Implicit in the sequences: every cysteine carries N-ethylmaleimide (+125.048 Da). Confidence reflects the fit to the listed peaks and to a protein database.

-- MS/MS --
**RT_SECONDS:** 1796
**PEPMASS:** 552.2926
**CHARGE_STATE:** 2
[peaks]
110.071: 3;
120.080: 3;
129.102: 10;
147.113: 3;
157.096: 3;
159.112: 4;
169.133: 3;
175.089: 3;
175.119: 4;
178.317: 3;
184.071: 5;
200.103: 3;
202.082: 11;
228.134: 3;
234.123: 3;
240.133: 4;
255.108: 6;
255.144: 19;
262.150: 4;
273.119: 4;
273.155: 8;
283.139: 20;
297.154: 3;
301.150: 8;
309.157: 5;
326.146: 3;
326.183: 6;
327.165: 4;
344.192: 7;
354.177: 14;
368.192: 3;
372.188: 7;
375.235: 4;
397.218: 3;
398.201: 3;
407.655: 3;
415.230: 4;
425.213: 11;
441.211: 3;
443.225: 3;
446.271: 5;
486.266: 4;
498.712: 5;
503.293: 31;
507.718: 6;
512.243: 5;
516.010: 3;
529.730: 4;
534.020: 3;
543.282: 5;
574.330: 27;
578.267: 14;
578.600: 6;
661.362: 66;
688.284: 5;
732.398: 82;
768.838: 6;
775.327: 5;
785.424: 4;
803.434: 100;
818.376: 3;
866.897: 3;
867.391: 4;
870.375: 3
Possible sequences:
- GGSVAASAGALSR [99%]
Modified residues: none
Formula: C44H78N16O17
Theoretical neutral mass: 1102.5731 Da
Precursor mass error: -2.2 ppm
Explained intensity: 71%
Stretches of unproven order: G1-S3
Fragment matches:
- 175.119: y1
- 184.071: b3-H2O
- 200.103: internal AGA
- 202.082: b3
- 262.150: y2
- 273.155: a4
- 283.139: b4-H2O
- 301.150: b4
- 344.192: a5
- 354.177: b5-H2O
- 372.188: b5
- 375.235: y3
- 415.230: a6
- 425.213: b6-H2O
- 443.225: b6
- 446.271: y4
- 486.266: y5-NH3
- 503.293: y5
- 512.243: b7-H2O
- 543.282: p-H2O²⁺
- 574.330: y6
- 661.362: y7
- 732.398: y8
- 785.424: y9-H2O
- 803.434: y9

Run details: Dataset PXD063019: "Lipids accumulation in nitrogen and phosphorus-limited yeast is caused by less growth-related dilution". Species listed for the study: Yarrowia lipolytica and Rhodotorula toruloides. Conditions of this sample: strain: IFO0880; material: cells; method: label-free data-dependent acquisition, Orbitrap Fusion Lumos. Cleavage enzyme: trypsin. Which fragmentation method? HCD.